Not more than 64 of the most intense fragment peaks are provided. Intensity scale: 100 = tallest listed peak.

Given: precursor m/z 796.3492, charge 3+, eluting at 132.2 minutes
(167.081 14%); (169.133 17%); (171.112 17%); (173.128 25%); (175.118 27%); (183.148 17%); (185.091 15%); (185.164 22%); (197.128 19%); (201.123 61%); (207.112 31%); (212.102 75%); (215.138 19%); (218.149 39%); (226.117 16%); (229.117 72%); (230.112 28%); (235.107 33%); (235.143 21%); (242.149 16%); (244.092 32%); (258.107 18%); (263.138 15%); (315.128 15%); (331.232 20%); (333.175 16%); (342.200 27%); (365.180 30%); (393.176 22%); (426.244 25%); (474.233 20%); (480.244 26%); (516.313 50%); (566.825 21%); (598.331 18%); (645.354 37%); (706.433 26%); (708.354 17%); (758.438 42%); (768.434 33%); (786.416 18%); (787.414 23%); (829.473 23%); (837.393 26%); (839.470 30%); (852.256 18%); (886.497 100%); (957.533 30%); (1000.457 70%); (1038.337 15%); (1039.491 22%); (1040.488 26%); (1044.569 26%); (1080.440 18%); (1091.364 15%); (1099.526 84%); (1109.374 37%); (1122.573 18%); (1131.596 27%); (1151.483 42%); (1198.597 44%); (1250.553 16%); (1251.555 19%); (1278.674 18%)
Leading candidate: DQGSC(cam)GSC(cam)WAFSSAGALEGQLAK 0.99
PTMs: carbamidomethylation on C5 and carbamidomethylation on C8 | Elemental formula: C99H151N29O36S2 | Theoretical neutral mass: 2386.0318 Da | Error: -2.5 ppm | Intensity explained: 37% | Backbone bonds with an ion: 15 of 22 | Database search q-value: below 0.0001 | Protein match: Cathepsin K (CTSK, A0A671VMA2) | Protein's organism: Sparus aurata
Annotated peaks: 201.12 [y2-NH3]; 218.15 [y2]; 242.15 [internal GAL]; 244.09 [b2]; 315.13 [internal EGQ]; 331.23 [y3]; 516.31 [y5]; 645.35 [y6]; 758.44 [y7]; 829.47 [y8]; 852.26 [b8]; 886.50 [y9]; 957.53 [y10]; 1000.46 [y19^2]; 1038.34 [b9]; 1044.57 [y11]; 1091.36 [b10-H2O]; 1109.37 [b10]; 1131.60 [y12]; 1278.67 [y13]
Looks chimeric with: GTAYVVYEDIFDAK/2 at m/z 795.88, with 230.11 [b3]; 333.18 [y3]; 393.18 [b4]; 480.24 [y4]; 708.35 [y6]; 837.39 [y7]; 1099.53 [y9]; 1198.60 [y10]

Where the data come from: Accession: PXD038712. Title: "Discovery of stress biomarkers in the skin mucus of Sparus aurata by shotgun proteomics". Biological source: Sparus aurata. Sample conditions: material: skin mucus; treatment: hypoxia. Enzymatic digestion was performed using trypsin. MS/MS acquired on Q Exactive.